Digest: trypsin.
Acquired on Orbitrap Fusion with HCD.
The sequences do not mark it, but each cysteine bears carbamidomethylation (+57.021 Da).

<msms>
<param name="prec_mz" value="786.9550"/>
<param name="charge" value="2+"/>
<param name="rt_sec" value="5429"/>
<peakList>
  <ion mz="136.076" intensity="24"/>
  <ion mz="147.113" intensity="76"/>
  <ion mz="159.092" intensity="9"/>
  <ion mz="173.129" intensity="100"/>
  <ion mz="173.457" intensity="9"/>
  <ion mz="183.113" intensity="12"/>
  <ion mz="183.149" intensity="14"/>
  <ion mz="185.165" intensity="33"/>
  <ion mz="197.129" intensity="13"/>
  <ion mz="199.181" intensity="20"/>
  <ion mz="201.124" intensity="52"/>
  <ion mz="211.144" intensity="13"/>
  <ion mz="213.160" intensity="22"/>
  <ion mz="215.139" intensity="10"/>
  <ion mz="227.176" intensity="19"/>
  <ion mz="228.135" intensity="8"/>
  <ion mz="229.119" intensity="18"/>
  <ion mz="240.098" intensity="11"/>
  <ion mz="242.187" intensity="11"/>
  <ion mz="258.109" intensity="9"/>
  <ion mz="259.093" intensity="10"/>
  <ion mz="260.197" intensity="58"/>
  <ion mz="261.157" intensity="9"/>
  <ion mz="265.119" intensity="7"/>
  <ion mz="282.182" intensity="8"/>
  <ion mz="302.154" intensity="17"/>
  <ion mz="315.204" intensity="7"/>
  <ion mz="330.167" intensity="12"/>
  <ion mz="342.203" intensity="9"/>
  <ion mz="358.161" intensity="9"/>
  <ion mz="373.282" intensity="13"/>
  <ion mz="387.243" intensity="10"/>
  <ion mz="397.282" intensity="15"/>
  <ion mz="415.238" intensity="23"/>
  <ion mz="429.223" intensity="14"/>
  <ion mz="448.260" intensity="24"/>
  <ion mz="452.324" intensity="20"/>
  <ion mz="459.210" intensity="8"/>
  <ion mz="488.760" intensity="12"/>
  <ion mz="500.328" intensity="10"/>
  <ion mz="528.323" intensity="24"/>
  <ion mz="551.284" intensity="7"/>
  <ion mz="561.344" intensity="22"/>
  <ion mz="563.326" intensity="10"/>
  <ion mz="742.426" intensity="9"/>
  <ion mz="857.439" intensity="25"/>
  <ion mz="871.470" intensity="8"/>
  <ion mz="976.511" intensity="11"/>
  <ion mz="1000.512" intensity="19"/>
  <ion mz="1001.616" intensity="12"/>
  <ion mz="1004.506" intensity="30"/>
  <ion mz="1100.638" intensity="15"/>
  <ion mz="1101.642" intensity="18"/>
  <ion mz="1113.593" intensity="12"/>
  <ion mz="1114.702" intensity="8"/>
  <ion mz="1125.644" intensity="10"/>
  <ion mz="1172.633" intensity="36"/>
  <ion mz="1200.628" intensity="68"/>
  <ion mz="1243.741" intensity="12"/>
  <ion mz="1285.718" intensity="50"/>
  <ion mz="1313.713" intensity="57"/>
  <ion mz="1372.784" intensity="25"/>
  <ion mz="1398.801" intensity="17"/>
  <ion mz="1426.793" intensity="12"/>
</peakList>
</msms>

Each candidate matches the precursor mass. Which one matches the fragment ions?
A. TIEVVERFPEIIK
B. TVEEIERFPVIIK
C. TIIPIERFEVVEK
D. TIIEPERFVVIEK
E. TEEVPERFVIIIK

Selected: B, TVEEIERFPVIIK. The b and y ions that match come to 7 for A, 17 for B, 3 for C, 3 for D and 8 for E.

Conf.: confident, 99%
Fragment annotation: 147.113: y_1, 173.129: a_2, 183.113: b_2-H2O, 185.165: int. VI-CO, 197.129: int. PV, 199.181: int. II-CO, 201.124: b_2, 213.160: int. VI, 227.176: int. II, 229.119: int. VE, 242.187: y_2-H2O, 259.093: int. EE, 260.197: y_2, 330.167: b_3, 358.161: int. VEE, 373.282: y_3, 429.223: b_7 2+, 459.210: b_4, 551.284: b_9 2+, 857.439: b_7, 976.511: a_8, 1001.616: y_8, 1004.506: b_8, 1114.702: y_9, 1172.633: a_10, 1200.628: b_10, 1243.741: y_10, 1285.718: a_11, 1313.713: b_11, 1372.784: y_11, 1398.801: a_12, 1426.793: b_12